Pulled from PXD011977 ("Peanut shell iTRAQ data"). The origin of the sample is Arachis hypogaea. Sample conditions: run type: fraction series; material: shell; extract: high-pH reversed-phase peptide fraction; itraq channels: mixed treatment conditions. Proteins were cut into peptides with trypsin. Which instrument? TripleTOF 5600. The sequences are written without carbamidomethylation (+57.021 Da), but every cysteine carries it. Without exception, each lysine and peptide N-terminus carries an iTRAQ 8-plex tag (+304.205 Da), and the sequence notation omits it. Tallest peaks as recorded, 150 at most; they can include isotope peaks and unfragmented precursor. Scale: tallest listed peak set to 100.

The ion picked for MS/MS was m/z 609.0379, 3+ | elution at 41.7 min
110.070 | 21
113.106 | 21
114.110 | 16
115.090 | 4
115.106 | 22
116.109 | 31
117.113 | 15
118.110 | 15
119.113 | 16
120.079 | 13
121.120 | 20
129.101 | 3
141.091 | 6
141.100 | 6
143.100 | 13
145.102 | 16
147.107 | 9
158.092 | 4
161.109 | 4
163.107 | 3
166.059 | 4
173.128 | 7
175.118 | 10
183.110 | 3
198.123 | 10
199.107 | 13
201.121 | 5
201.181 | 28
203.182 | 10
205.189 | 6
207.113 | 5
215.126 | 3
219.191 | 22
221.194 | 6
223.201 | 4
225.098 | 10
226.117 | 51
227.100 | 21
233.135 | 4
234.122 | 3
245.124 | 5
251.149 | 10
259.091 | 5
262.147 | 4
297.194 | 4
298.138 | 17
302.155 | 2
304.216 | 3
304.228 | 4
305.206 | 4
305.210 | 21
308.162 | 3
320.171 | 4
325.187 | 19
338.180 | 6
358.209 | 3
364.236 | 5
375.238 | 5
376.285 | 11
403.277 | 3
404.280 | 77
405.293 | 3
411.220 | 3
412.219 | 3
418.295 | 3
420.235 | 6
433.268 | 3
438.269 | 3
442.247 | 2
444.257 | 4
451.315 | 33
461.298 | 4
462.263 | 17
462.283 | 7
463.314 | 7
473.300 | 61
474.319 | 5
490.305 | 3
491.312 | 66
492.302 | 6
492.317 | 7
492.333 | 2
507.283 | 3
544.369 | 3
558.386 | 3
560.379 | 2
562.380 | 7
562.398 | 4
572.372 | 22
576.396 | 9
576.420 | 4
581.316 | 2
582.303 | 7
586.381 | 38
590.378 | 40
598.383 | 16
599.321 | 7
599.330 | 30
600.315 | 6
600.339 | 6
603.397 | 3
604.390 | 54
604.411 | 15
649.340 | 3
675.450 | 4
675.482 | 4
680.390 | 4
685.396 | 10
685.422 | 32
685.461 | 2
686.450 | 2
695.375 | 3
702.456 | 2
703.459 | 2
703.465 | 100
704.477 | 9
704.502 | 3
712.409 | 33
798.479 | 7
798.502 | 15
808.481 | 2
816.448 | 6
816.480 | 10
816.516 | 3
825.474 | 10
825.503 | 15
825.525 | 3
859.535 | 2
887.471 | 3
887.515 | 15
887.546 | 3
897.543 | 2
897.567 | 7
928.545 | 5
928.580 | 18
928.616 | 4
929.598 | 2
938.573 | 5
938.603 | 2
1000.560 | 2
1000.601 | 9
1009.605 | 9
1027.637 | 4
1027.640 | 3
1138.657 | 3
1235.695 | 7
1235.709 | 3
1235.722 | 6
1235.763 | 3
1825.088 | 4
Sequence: VSVPEALLLHSLSR, highly likely, 90%
Formula: C75[13C]7H141N22[15N]O23
Calculated monoisotopic mass: 1824.0776 Da
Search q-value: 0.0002
Observed mass: 1824.092 Da
Residues whose order the peaks leave open: none
Ion assignments: imm(H) (110.070) | tag reporter (113.106) | tag reporter (114.110) | tag reporter (115.106) | tag reporter (116.109) | tag reporter (117.113) | tag reporter (118.110) | tag reporter (119.113) | tag reporter (121.120) | y(1)-NH3 (158.092) | y(1) (175.118) | y(2)-NH3 (245.124) | y(2) (262.147) | PEA internal (298.138) | intact tag (305.210) | LHS-H2O internal (320.171) | LHS internal (338.180) | y(3)-NH3 (358.209) | LLH internal (364.236) | y(3) (375.238) | a(1) (376.285) | b(1) (404.280) | PEAL internal (411.220) | y(4)-H2O (444.257) | y(4) (462.263) | a(2) (463.314) | b(2)-H2O (473.300) | b(2) (491.312) | b(2) isotope (492.317) | a(3) (562.380) | b(3)-H2O (572.372) | y(5)-H2O (581.316) | y(5)-NH3 (582.303) | b(3) (590.378) | y(5) (599.330) | y(5) isotope (600.339) | y(6)-NH3 (695.375) | y(6) (712.409) | b(5)-H2O (798.479) | y(7)-NH3 (808.481) | b(5) (816.480) | y(7) (825.503) | b(6) (887.515) | y(8) (938.573) | b(7) (1000.601) | y(9) (1009.605) | y(10) (1138.657) | y(11) (1235.709) | p (1825.088)